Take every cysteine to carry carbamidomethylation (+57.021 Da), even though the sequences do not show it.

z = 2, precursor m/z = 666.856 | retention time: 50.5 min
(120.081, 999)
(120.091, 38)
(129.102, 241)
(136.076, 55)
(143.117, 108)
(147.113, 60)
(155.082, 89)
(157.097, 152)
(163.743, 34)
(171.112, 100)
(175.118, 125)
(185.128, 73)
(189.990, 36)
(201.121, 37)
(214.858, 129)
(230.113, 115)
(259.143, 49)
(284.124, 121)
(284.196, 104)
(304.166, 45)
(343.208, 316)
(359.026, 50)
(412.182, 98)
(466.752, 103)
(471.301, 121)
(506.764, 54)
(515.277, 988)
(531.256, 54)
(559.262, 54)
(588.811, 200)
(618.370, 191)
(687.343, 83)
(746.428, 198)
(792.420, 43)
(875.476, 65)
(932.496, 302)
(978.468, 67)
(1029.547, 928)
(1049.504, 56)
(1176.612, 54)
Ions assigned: 175.118: y1+ +R; 343.208: y3+ +PA; 471.301: y4+ +K; 618.370: y5+ +F; 746.428: y6+ +Q; 875.476: y7+ +E; 932.496: y8+ +G; 466.752: y8++; 1029.547: y9+ +P; 515.277: y9++; 1176.612: y10+ +F; 588.811: y10++; 157.097: b2+ +GV; 304.166: b3+ +F; 506.764: y9-NH3++; 129.102: a2+; 155.082: int. PG; 284.124: int. PGE; 412.182: int. PGEQ; 687.343: int. PGEQFK; 120.081: imm F
Ranking:
1) GVFPGEQFKPAR (0.99)
Elemental formula: C62H93N17O16
Matched intensity: 81%
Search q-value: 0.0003
From protein: 1-acyl-sn-glycerol-3-phosphate acyltransferase gamma (Agpat3, Q9D517)
Protein positions: 292-303
Residues whose order the peaks leave open: G1-V2, P10-A11

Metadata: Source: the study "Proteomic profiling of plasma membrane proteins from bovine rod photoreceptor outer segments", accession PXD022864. The study covers Bos taurus and Mus musculus. Recorded for this sample: material: retina serial section; section number: 3. Proteolysis was carried out with trypsin. Setup: Q Exactive HF, HCD.